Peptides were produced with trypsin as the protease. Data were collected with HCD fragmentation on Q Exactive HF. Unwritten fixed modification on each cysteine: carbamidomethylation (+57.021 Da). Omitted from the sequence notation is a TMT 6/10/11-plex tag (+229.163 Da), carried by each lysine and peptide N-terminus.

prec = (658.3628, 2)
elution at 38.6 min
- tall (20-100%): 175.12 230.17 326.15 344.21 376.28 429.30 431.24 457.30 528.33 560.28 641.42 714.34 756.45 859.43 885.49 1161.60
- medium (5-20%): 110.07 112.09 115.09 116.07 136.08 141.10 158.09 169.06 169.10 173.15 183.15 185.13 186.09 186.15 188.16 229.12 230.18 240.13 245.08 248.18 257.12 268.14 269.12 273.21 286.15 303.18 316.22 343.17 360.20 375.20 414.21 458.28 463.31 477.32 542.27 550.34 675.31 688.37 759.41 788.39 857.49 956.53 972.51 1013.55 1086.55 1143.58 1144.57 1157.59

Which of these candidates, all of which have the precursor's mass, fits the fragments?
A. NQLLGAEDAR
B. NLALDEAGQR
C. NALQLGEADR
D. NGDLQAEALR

B
The b and y ions that match come to 3 for A, 17 for B, 5 for C and 3 for D.

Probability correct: 99%
Fragment assignments: 175.12 is y1; 303.18 is y2; 360.20 is y3; 431.24 is y4; 560.28 is y5; 675.31 is y6; 788.39 is y7; 859.43 is y8; 972.51 is y9; 344.21 is b1; 457.30 is b2; 528.33 is b3; 641.42 is b4; 756.45 is b5; 885.49 is b6; 956.53 is b7; 1013.55 is b8; 158.09 is y1-NH3; 286.15 is y2-NH3; 343.17 is y3-NH3; 414.21 is y4-NH3; 542.27 is y5-H2O; 316.22 is a1; 429.30 is a2; 857.49 is a6; 185.13 is int(LA); 186.09 is int(GQ); 229.12 is int(LD); 245.08 is int(DE); 257.12 is int(AGQ); 112.09 is imm. R-NH3; 230.17 is intact tag